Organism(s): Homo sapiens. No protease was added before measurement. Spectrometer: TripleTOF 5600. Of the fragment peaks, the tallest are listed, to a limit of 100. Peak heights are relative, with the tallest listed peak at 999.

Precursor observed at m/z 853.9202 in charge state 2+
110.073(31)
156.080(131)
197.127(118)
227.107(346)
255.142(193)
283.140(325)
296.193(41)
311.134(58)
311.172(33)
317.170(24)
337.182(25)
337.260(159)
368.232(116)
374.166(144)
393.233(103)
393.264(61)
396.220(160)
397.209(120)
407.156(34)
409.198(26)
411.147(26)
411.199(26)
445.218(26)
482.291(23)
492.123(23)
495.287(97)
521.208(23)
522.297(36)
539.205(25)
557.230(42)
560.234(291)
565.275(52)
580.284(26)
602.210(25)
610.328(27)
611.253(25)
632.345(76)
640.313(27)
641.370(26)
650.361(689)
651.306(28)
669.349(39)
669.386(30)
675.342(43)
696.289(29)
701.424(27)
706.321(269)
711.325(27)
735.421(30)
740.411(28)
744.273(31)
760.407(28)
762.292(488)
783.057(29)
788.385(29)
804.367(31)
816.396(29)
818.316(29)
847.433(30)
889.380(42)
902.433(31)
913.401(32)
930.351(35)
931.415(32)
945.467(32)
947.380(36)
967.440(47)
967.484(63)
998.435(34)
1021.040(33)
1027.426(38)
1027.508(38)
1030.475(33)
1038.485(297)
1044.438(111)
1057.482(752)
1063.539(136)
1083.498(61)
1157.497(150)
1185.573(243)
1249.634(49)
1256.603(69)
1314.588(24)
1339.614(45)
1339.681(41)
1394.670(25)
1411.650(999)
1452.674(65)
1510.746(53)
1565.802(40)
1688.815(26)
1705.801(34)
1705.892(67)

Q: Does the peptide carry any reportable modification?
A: No modification to report.

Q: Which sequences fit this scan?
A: VPVPEFADSDPANIVH
Estimated confidence: high

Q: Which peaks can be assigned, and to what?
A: 1411.650 [y13] | 1057.482 [b10] | 650.361 [y6] | 283.140 [internal PAN] | 1038.485 [y10] | 560.234 [internal PEFAD] | 706.321 [y13^2+] | 1185.573 [y11] | 255.142 [y2] | 197.127 [b2] | 368.232 [y3] | 1452.674 [b14] | 1510.746 [y14] | 967.440 [y9] | 1339.614 [b13] | 296.193 [b3] | 669.349 [b6] | 522.297 [b5] | 110.073 [imm. H] | 740.411 [b7] | 1314.588 [y12]

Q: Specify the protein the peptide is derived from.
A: Integral membrane protein 2B (ITM2B, Q9Y287), residues 132 to 147.

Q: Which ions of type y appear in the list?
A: y2, y3, y6, y9, y10, y11, y12, y13 and y14.

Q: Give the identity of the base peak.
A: The m/z 1411.650 peak is y13, meaning the last 13 residues (PEFADSDPANIVH), charge 1+.

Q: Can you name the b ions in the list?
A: b2, b3, b5, b6, b7, b10, b13 and b14.